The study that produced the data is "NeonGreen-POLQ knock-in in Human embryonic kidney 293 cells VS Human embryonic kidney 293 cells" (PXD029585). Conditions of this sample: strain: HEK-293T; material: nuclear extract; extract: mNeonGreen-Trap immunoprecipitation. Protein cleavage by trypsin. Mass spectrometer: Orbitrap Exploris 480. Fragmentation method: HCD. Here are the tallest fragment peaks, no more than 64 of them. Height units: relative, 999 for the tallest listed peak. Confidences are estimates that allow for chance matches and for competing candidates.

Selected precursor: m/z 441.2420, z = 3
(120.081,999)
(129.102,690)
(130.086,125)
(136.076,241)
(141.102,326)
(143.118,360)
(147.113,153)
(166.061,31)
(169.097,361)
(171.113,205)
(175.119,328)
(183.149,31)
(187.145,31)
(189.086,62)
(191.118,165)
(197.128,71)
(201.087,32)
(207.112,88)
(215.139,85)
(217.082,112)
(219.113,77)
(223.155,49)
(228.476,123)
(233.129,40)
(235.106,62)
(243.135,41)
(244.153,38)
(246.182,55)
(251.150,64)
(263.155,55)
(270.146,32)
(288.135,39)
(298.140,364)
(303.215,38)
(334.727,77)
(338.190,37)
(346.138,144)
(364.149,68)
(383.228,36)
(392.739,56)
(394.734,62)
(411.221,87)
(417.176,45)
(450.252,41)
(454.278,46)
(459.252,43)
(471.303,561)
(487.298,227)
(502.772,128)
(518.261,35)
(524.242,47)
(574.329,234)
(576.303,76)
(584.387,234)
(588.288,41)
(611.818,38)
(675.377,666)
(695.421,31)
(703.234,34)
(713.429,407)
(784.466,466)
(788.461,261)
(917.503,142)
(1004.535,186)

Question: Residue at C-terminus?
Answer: Arginine, R.

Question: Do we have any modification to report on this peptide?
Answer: No, there is none to report.

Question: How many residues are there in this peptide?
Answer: The peptide is 12 residues long.

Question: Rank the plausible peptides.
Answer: VAFSEITSPSKR
Certainty: 99%

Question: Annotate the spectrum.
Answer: y1 = 175.119, y2 = 303.215, y4 = 487.298, y4++ = 244.153, y5 = 574.329, y6 = 675.377, y6++ = 338.190, y7 = 788.461, y7++ = 394.734, y8 = 917.503, y8++ = 459.252, y9 = 1004.535, y9++ = 502.772, y10++ = 576.303, y11++ = 611.818, b2 = 171.113, y8-H2O++ = 450.252, a2 = 143.118, int IT-CO = 187.145, int TS = 189.086, int AF-CO = 191.118, int IT-H2O = 197.128, int FS-CO = 207.112, int IT = 215.139, int SE = 217.082, int AF = 219.113, int FS = 235.106, int EI = 243.135, int FSE-H2O = 346.138, int FSE = 364.149, immonium F = 120.081

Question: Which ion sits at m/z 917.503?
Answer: The ion at m/z 917.503 is y8, corresponding to the last 8 residues (EITSPSKR), charge 1+.